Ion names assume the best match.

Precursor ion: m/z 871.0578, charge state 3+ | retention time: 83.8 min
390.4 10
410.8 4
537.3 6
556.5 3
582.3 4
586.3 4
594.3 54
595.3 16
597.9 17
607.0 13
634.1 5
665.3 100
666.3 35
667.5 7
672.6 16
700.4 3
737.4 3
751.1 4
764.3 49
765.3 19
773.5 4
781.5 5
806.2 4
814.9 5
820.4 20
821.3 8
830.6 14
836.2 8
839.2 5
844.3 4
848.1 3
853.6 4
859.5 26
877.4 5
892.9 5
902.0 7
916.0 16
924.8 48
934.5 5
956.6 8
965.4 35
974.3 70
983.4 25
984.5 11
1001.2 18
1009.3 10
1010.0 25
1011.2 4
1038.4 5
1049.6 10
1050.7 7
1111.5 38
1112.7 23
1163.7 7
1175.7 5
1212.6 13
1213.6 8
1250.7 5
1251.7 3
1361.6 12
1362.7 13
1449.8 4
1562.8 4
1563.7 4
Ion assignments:
| m/z | ion |
|---|---|
| 390.4 | y(3) +QSR |
| 537.3 | y(4) +F |
| 594.3 | y(5) +G |
| 665.3 | y(6) +A |
| 764.3 | y(7) +V |
| 877.4 | y(8) +L |
| 934.5 | y(9) +G |
| 1049.6 | y(10) +N(+0.98) |
| 1163.7 | y(11) +N |
| 582.3 | y(11)^2 |
| 1250.7 | y(12) +S |
| 700.4 | y(13)^2 +C(+45.99) |
| 751.1 | y(14)^2 +T |
| 814.9 | y(15)^2 +Q |
| 634.1 | b(4) |
| 820.4 | b(5) +W |
| 983.4 | b(6) +Y |
| 1212.6 | b(8) +QT |
| 607.0 | b(8)^2 |
| 1361.6 | b(9) +C(+45.99) |
| 1562.8 | b(11) +SN |
| 924.8 | b(14)^2 +N(+0.98)GL |
| 974.3 | b(15)^2 +V |
| 1009.3 | b(16)^2 +A |
| 1175.7 | b(19)^2 +GFQ |
| 830.6 | b(12)-18^2 |
| 859.5 | y(8)-18 or b(13)-17^2 |
| 965.4 | b(6)-18 or b(15)-18^2 |
| 1111.5 | b(7) or b(18)^2 |
| 595.3 | y(5) iso1 |
| 666.3 | y(6) iso1 |
| 765.3 | y(7) iso1 |
| 821.3 | b(5) iso1 |
| 984.5 | b(6) iso1 |
| 1050.7 | y(10) iso1 |
| 1213.6 | b(8) iso1 |
| 1251.7 | y(12) iso1 |
| 1563.7 | b(11) iso1 |
Peptide: (+229.16)-AGM(+15.99)EWYQTC(+45.99)SNN(+0.98)GLVAGFQSR (probable, 95%)
Calculated monoisotopic mass: 2610.1504 Da
Precursor error: +0.4 ppm
Bond coverage: 16 of 20
From protein: Dermatopontin (DPT, Q07507)
Residues: 98-118
Species: Homo sapiens

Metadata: Species: Homo sapiens. Proteolysis was carried out with trypsin. Acquired on Orbitrap Fusion Lumos with CID. Fragment tolerance: 0.5 m/z.